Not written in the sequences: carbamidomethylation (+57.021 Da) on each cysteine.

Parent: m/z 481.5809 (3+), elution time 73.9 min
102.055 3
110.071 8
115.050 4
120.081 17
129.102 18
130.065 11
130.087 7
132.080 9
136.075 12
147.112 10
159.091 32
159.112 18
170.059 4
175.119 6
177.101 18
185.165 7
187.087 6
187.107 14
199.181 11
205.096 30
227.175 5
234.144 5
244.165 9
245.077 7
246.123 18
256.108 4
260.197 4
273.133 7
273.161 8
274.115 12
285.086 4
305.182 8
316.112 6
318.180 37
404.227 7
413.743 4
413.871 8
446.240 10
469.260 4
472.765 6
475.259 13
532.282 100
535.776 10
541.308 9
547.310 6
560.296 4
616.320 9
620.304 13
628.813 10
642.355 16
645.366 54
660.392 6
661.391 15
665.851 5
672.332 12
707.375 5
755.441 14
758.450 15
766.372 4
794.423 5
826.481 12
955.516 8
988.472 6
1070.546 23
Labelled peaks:
102.055: imm(E)
110.071: imm(H)
129.102: y1-18
130.087: y1-17
147.112: y1
159.091: imm(W)
159.112: a2
187.107: b2
234.144: y2
305.182: y3
316.112: internal-DEA
413.743: y8^2
469.260: y9-18^2
535.776: y10^2
541.308: y5
620.304: y11-17^2
628.813: y11^2
642.355: y6
672.332: y12^2
755.441: y7
826.481: y8
955.516: y9
1070.546: y10
Sequences that fit:
#1 VSWDEALTHVASK (0.99)
Molecular formula: C64H99N17O21 | Precursor error: +0.5 ppm | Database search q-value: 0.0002 | Protein match: Molybdopterin-dependent oxidoreductase (JAZ07_09075, A0A9E4P588) | Protein positions: 149-161

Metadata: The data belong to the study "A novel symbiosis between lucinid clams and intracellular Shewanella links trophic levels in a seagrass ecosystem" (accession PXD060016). Sample details: organism: Loripes orbiculatus with symbionts (Candidatus Thiodiazotropha taylori, Shewanella sp.); material: gill tissue; setting: intertidal seagrass sediment. The digest was prepared with trypsin. The spectra come from Q Exactive HF, and fragmentation was by HCD.